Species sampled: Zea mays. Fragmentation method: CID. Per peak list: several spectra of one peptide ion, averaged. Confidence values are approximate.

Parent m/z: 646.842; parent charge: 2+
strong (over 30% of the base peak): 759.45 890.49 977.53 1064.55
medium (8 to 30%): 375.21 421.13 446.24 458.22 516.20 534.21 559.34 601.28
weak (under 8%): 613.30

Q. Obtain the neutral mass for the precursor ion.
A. The calculation (m/z − 1.00728) × 2 returns 1291.669 Da.

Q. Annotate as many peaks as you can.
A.
375.21: y3
446.24: y4
516.20: b5-H2O
534.21: b5
559.34: y5
759.45: y7
890.49: y8
977.53: y9
1064.55: y10

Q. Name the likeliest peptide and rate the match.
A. DLSSMLSLAVEK
Posterior probability: 99%
Other candidates: -

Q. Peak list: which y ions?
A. y3, y4, y5, y7, y8, y9 and y10.

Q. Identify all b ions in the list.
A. b5.

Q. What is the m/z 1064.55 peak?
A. The ion at m/z 1064.55 is y10, corresponding to the last 10 residues (SSMLSLAVEK), charge 1+.